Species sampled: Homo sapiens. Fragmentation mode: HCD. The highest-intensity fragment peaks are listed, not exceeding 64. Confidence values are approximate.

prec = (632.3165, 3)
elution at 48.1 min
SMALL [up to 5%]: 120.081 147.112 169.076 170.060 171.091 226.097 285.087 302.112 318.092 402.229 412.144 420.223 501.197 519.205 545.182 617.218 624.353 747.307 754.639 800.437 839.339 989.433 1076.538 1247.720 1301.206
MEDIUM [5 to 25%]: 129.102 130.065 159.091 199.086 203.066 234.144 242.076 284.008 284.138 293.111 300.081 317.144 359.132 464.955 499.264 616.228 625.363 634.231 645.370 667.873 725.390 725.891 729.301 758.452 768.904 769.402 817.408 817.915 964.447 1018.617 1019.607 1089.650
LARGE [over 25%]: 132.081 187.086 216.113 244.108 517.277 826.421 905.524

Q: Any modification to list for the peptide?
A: No modifications to list.

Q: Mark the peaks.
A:
- a(2), 216.11
- b(2), 244.11
- y(4), 517.28
- y(7), 905.52
- y(15)^2, 826.42
- y(5), 645.37
- y(8), 1018.62
- y(14)^2 13C, 769.40
- y(12)^2, 667.87
- y(6), 758.45
- y(14)^2, 768.90
- immonium W, 159.09
- y(2), 234.14
- y(15)-NH3^2, 817.92
- y(9), 1089.65
- y(1)-H2O, 129.10
- y(13)^2 13C, 725.89
- DS internal, 203.07
- y(4)-H2O, 499.26
- b(3), 359.13
- PW internal, 284.14
- DSD-H2O internal, 300.08
- y(13)^2, 725.39
- y(15)-H2O^2, 817.41
- SGTA internal, 317.14
- y(11)^2, 624.35
- y(11), 1247.72
- y(3), 420.22
- immonium F, 120.08
- y(1), 147.11
- DSD internal, 318.09
- b(2)-H2O, 226.10
- WD internal, 302.11

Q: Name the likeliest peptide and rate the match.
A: GWDSDSGTAIFLKPWSK
Conf.: near certain